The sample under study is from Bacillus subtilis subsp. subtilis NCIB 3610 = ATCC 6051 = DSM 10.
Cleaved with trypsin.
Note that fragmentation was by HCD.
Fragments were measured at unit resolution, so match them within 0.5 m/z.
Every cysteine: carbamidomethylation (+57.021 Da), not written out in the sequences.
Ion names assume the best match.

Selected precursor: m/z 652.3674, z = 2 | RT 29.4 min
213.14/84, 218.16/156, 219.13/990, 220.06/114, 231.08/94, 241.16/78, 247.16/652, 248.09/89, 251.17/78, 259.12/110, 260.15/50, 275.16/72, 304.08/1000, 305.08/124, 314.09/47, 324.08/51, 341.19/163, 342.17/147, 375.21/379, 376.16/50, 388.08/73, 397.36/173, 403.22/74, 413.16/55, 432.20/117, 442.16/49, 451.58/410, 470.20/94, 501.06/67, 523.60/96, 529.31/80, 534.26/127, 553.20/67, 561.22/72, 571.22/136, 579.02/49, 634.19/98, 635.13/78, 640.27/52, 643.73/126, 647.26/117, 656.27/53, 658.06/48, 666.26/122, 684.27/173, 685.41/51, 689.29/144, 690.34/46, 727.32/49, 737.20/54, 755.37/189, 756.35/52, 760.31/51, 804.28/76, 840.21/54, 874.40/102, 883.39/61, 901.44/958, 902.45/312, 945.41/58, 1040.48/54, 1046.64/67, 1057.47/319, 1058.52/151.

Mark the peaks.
{"y2": 218.16, "y4": 432.20, "y5": 561.22, "y6": 689.29, "y7": 804.28, "y8": 901.44, "y8++": 451.58, "y10": 1057.47, "y10++": 529.31, "b2": 247.16, "b3": 304.08, "b4": 403.22, "y3-NH3": 314.09, "y8-H2O": 883.39, "y10-NH3": 1040.48, "a2": 219.13, "a4": 375.21, "a9": 945.41, "y6 isotope": 690.34, "y8 isotope": 902.45, "y10 isotope": 1058.52}

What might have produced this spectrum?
{"FVGVPDKETIAK": "near certain"}